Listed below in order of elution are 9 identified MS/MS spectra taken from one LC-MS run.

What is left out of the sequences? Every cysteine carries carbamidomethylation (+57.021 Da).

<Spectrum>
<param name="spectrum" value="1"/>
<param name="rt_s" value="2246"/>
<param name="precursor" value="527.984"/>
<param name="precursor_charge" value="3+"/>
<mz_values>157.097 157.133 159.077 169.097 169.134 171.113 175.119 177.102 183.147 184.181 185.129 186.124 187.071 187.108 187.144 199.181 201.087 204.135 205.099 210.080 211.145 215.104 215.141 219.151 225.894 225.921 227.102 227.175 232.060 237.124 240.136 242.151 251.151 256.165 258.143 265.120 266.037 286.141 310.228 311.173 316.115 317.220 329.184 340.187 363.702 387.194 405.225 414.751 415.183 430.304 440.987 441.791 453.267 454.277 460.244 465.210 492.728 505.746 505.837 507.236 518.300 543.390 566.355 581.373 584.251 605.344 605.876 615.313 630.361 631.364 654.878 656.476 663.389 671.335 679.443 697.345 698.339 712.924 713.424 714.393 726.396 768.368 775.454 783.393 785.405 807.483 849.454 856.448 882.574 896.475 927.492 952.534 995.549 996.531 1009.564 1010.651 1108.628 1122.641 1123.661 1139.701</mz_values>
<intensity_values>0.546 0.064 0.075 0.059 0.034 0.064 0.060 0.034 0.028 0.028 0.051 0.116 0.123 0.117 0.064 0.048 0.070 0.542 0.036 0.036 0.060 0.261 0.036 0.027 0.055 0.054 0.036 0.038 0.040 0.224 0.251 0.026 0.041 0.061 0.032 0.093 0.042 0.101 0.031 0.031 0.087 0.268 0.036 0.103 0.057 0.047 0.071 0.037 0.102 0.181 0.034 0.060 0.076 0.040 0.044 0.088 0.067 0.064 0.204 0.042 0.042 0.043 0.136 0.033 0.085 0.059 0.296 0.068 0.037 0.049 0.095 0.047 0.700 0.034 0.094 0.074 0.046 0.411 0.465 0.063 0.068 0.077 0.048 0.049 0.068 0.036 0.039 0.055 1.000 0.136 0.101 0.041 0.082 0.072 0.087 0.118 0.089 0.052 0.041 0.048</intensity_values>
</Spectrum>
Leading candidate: GVVDAEKPELILLGK at M+1
Estimated confidence: 0.99
Lower-ranked matches: none in contention
Mods: none
Theoretical neutral mass: 1579.9185 Da
Matched intensity: 62%
Ions assigned: [(204.135, "y2"), (317.220, "y3"), (430.304, "y4"), (543.390, "y5"), (656.476, "y6"), (882.574, "y8"), (441.791, "y8^2"), (505.837, "y9^2"), (1139.701, "y10"), (605.876, "y11^2"), (663.389, "y12^2"), (712.924, "y13^2"), (157.097, "b2"), (256.165, "b3"), (186.124, "y2-H2O"), (187.108, "y2-NH3"), (654.878, "y12-NH3^2"), (159.077, "int. DA-CO"), (171.113, "int. LG"), (187.071, "int. DA"), (199.181, "int. LI-CO"), (201.087, "int. AE"), (215.104, "int. VD"), (227.102, "int. PE"), (227.175, "int. LI"), (286.141, "int. VDA"), (311.173, "int. AEK-H2O"), (316.115, "int. DAE"), (329.184, "int. AEK"), (340.187, "int. PEL"), (415.183, "int. VDAE"), (566.355, "int. PELIL"), (679.443, "int. PELILL"), (713.424, "y13^2 M+1")]

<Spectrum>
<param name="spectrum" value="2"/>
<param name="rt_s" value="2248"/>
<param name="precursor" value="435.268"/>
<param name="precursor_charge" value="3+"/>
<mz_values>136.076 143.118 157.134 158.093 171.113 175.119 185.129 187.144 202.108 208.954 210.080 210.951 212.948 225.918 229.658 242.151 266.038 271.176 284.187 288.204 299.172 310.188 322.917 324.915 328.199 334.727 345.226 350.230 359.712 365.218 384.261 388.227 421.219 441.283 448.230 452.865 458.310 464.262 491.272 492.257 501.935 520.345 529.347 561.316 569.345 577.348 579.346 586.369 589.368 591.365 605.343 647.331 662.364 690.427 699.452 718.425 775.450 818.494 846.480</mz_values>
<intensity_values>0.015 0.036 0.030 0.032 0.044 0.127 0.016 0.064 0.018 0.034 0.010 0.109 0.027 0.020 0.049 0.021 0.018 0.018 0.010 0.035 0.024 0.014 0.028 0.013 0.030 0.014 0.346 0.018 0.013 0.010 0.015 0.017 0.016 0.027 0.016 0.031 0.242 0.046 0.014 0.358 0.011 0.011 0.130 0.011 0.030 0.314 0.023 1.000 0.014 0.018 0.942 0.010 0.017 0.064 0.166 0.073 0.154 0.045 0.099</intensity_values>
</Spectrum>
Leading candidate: RYTALIGALGLR
Estimated confidence: 0.99
Lower-ranked matches: none in contention
Mods: none
Theoretical neutral mass: 1302.7772 Da
Matched intensity: 89%
Cleavage: one end was not made by the enzyme
Ions assigned: [(175.119, "y1"), (288.204, "y2"), (345.226, "y3"), (458.310, "y4"), (229.658, "y4^2"), (529.347, "y5"), (586.369, "y6"), (699.452, "y7"), (350.230, "y7^2"), (421.219, "b3"), (492.257, "b4"), (605.343, "b5"), (718.425, "b6"), (359.712, "b6^2"), (775.450, "b7"), (388.227, "b7^2"), (846.480, "b8"), (158.093, "y1-NH3"), (271.176, "y2-NH3"), (328.199, "y3-NH3"), (441.283, "y4-NH3"), (569.345, "y6-NH3"), (202.108, "b3-H2O^2"), (464.262, "a4"), (577.348, "a5"), (690.427, "a6"), (818.494, "a8"), (143.118, "int. IG-CO"), (157.134, "int. AL-CO"), (171.113, "int. IG"), (185.129, "int. AL"), (242.151, "int. IGA"), (299.172, "int. GALG"), (136.076, "Y immonium")]

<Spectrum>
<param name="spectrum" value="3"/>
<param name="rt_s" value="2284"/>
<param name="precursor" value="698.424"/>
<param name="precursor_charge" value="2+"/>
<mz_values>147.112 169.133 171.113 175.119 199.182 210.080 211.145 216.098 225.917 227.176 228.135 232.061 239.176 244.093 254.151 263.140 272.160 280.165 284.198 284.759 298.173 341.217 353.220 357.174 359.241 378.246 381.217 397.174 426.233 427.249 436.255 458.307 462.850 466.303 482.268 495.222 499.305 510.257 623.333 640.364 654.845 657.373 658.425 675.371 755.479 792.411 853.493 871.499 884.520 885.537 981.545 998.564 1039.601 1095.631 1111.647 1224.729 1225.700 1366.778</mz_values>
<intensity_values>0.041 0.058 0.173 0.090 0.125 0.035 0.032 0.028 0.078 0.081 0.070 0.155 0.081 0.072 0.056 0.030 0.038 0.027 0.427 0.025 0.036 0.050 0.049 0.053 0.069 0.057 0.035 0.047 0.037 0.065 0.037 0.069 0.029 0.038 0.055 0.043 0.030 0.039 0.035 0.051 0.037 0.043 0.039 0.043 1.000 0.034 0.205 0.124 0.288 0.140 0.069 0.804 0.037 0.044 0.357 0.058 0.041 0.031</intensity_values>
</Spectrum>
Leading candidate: GIILNEPTVVAIR at M+1
Estimated confidence: 0.99
Lower-ranked matches: none in contention
Mods: none
Theoretical neutral mass: 1393.8293 Da
Matched intensity: 67%
Ions assigned: [(175.119, "y1"), (359.241, "y3"), (458.307, "y4"), (658.425, "y6"), (755.479, "y7"), (378.246, "y7^2"), (884.520, "y8"), (998.564, "y9"), (1111.647, "y10"), (1224.729, "y11"), (171.113, "b2"), (284.198, "b3"), (640.364, "b6"), (981.545, "y9-NH3"), (199.182, "int. II-CO"), (216.098, "int. NE-CO"), (227.176, "int. II"), (228.135, "int. LN"), (244.093, "int. NE"), (341.217, "int. ILN"), (357.174, "int. LNE")]

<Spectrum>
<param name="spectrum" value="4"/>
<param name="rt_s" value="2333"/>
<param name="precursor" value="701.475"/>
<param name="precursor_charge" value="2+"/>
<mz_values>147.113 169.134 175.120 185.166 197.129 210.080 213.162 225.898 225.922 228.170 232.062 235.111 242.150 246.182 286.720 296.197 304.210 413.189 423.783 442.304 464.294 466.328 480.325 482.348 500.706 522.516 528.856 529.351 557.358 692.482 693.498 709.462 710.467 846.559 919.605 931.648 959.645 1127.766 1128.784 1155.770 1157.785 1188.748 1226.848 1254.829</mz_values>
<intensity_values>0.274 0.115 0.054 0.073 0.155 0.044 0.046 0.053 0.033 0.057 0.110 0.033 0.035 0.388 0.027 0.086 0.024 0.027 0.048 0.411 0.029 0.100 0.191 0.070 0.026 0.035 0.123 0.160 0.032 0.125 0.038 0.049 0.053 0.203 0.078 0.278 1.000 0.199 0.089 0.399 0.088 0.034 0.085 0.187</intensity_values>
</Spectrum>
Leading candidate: IVIRPLPGLPVVK at M+1
Estimated confidence: 0.99
Lower-ranked matches: none in contention
Mods: none
Theoretical neutral mass: 1399.9279 Da
Matched intensity: 80%
Ions assigned: [(147.113, "y1"), (246.182, "y2"), (442.304, "y4"), (709.462, "y7"), (919.605, "y9"), (213.162, "b2"), (482.348, "b4"), (692.482, "b6"), (846.559, "b8"), (423.783, "b8^2"), (959.645, "b9"), (480.325, "b9^2"), (528.856, "b10^2"), (1155.770, "b11"), (1254.829, "b12"), (228.170, "y2-H2O"), (185.166, "a2"), (931.648, "a9"), (1127.766, "a11"), (169.134, "int. PV-CO"), (197.129, "int. PV"), (296.197, "int. PVV"), (710.467, "y7 M+1")]

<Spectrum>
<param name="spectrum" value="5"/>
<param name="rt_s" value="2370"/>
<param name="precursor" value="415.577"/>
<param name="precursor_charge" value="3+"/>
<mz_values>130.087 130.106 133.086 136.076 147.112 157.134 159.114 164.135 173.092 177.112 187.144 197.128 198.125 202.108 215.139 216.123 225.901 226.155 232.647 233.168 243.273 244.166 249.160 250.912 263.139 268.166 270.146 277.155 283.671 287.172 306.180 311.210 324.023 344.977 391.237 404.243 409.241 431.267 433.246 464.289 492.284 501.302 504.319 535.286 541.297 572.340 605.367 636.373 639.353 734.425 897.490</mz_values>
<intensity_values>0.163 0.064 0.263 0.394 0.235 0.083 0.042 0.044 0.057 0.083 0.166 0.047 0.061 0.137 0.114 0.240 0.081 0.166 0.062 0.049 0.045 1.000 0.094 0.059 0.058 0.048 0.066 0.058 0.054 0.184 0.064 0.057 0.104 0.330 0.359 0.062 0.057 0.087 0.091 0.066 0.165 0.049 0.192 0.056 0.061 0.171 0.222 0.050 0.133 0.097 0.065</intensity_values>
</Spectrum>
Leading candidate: SKLYFTLFPK at M+1
Estimated confidence: 0.99
Lower-ranked matches: none in contention
Mods: none
Theoretical neutral mass: 1242.7012 Da
Matched intensity: 58%
Ions assigned: [(147.112, "y1"), (244.166, "y2"), (391.237, "y3"), (504.319, "y4"), (605.367, "y5"), (492.284, "b4"), (639.353, "b5"), (130.087, "y1-NH3"), (226.155, "y2-H2O"), (734.425, "y6-H2O"), (897.490, "y7-H2O"), (198.125, "b2-H2O"), (311.210, "b3-H2O"), (464.289, "a4"), (409.241, "precursor-H2O^3"), (187.144, "int. TL-CO"), (197.128, "int. TL-H2O"), (215.139, "int. TL"), (249.160, "int. LY-CO"), (277.155, "int. LY"), (136.076, "Y immonium")]

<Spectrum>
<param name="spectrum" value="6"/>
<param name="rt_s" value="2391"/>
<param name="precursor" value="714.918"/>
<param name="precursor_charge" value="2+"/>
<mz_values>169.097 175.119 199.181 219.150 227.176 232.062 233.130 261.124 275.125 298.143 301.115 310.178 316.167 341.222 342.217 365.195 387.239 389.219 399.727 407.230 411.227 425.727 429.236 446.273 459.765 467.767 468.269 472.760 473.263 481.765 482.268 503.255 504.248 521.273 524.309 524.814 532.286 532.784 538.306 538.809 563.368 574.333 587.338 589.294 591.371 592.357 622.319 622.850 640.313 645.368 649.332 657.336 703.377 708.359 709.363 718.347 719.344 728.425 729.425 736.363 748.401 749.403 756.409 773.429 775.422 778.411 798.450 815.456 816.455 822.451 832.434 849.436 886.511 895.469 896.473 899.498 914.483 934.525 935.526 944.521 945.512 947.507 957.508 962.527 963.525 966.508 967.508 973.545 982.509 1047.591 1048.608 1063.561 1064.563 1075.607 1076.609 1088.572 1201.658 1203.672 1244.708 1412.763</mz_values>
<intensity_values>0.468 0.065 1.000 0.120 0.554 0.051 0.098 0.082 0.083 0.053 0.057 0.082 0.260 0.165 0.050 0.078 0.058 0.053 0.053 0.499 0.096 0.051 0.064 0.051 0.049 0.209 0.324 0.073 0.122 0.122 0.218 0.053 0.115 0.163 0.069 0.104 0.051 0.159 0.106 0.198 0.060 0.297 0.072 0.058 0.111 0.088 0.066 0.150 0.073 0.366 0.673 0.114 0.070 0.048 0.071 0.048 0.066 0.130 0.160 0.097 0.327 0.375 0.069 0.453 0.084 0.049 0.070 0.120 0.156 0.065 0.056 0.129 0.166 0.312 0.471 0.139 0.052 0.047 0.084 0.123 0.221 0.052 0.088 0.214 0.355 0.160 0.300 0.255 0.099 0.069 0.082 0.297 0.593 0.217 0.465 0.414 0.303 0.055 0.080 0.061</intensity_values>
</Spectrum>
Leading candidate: LLLDSLQAGASLAR at M+1
Estimated confidence: 0.99
Lower-ranked matches: none in contention
Mods: none
Theoretical neutral mass: 1426.8144 Da
Matched intensity: 25%
Ions assigned: [(175.119, "y1"), (446.273, "y4"), (574.333, "y6"), (645.368, "y7"), (773.429, "y8"), (886.511, "y9"), (973.545, "y10"), (1088.572, "y11"), (1201.658, "y12"), (227.176, "b2"), (342.217, "y3-NH3"), (756.409, "y8-NH3"), (524.309, "b5-H2O"), (199.181, "a2"), (429.236, "int. LLDS")]

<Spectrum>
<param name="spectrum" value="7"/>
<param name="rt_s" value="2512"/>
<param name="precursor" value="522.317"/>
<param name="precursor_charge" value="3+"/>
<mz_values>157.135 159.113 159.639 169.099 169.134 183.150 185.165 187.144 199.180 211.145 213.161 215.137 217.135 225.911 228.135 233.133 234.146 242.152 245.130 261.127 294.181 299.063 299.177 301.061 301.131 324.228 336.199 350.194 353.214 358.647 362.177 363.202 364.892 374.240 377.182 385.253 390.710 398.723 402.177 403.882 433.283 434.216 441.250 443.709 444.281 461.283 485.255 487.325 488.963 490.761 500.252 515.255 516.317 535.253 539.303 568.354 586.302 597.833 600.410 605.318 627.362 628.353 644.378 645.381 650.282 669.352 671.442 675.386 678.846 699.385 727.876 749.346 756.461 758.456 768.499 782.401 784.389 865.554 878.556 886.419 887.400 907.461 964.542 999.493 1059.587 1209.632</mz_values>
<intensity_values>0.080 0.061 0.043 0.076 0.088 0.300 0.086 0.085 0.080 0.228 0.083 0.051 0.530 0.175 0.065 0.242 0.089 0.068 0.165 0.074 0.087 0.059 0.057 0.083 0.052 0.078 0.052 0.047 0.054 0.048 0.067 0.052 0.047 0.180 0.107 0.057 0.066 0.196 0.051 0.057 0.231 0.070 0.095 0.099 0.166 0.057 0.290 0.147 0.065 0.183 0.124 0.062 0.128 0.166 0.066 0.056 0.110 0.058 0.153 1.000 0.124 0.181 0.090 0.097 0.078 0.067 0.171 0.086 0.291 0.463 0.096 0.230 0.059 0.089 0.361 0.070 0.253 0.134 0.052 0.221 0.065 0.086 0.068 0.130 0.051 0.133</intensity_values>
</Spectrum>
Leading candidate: LTYHLAPPALLGGLK at M+1
Estimated confidence: 0.99
Lower-ranked matches: none in contention
Mods: none
Theoretical neutral mass: 1562.9184 Da
Matched intensity: 28%
Ions assigned: [(159.113, "y3^2"), (374.240, "y4"), (487.325, "y5"), (600.410, "y6"), (671.442, "y7"), (768.499, "y8"), (865.554, "y9"), (433.283, "y9^2"), (215.137, "b2"), (515.255, "b4"), (628.353, "b5"), (699.385, "b6"), (350.194, "b6^2"), (398.723, "b7^2"), (964.542, "b9"), (539.303, "b10^2"), (1059.587, "b10-H2O"), (187.144, "a2"), (228.135, "int. LGG"), (402.177, "int. TYH"), (485.255, "int. YHLA")]

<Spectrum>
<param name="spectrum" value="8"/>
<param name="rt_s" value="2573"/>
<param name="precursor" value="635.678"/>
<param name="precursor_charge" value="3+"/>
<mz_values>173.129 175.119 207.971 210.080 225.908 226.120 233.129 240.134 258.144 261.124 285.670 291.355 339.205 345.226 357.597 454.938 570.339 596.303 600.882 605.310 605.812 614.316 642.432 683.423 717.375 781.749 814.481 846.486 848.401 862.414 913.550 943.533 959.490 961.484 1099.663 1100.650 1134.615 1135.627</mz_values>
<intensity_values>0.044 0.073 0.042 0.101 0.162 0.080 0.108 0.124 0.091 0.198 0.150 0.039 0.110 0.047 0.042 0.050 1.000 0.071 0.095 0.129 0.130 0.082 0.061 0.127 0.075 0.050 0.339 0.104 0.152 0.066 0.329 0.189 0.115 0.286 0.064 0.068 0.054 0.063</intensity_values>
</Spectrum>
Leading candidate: VYAHETFLPYIPQIGR at M+1
Estimated confidence: 0.90
Lower-ranked matches: none in contention
Mods: none
Theoretical neutral mass: 1902.9992 Da
Matched intensity: 51%
Ions assigned: [(175.119, "y1"), (345.226, "y3"), (570.339, "y5"), (285.670, "y5^2"), (683.423, "y6"), (846.486, "y7"), (943.533, "y8"), (848.401, "b7"), (961.484, "b8"), (226.120, "int. PQ"), (233.129, "int. PY-CO"), (261.124, "int. PY"), (339.205, "int. IPQ")]

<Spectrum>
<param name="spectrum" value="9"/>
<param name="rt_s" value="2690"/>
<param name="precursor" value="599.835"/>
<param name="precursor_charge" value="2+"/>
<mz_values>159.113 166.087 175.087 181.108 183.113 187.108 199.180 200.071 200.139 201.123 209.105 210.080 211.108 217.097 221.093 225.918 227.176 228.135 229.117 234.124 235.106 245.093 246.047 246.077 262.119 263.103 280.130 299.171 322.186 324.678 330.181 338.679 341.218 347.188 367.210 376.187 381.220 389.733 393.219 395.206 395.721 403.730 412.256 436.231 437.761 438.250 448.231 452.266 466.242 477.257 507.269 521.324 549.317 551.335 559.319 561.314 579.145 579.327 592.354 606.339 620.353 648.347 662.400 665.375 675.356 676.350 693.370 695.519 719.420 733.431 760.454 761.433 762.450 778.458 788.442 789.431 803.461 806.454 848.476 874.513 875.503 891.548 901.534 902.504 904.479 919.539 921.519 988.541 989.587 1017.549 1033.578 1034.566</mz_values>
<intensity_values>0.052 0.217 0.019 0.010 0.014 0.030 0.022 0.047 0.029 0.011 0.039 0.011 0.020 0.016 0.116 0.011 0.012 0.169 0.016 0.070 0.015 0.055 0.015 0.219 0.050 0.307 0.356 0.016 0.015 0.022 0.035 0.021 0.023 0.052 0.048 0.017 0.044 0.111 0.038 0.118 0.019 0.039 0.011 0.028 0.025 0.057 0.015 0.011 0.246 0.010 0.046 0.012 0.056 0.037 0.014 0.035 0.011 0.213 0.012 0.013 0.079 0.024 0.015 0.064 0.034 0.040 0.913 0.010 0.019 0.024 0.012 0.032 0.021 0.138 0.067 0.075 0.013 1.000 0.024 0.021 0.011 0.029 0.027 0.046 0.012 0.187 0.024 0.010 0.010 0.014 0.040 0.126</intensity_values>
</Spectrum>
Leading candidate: SVAHALNILNF
Estimated confidence: 0.99
Lower-ranked matches: none in contention
Mods: none
Theoretical neutral mass: 1197.6506 Da
Matched intensity: 76%
Cleavage: one end was not made by the enzyme
Ions assigned: [(166.087, "y1"), (280.130, "y2"), (393.219, "y3"), (733.431, "y6"), (187.108, "b2"), (395.206, "b4"), (466.242, "b5"), (579.327, "b6"), (693.370, "b7"), (347.188, "b7^2"), (806.454, "b8"), (403.730, "b8^2"), (919.539, "b9"), (1033.578, "b10"), (262.119, "y2-H2O"), (263.103, "y2-NH3"), (376.187, "y3-NH3"), (448.231, "b5-H2O"), (561.314, "b6-H2O"), (675.356, "b7-H2O"), (676.350, "b7-NH3"), (338.679, "b7-NH3^2"), (788.442, "b8-H2O"), (789.431, "b8-NH3"), (901.534, "b9-H2O"), (902.504, "b9-NH3"), (159.113, "a2"), (367.210, "a4"), (438.250, "a5"), (551.335, "a6"), (665.375, "a7"), (778.458, "a8"), (891.548, "a9"), (181.108, "int. AH-CO"), (199.180, "int. IL-CO"), (200.139, "int. LN-CO"), (209.105, "int. AH"), (227.176, "int. IL"), (228.135, "int. LN"), (299.171, "int. ALN"), (322.186, "int. HAL"), (341.218, "int. LNI"), (412.256, "int. ALNI"), (436.231, "int. HALN")]

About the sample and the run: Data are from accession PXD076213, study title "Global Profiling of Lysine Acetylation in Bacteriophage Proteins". The proteins had been digested by trypsin. These are HCD spectra acquired on Q Exactive HF.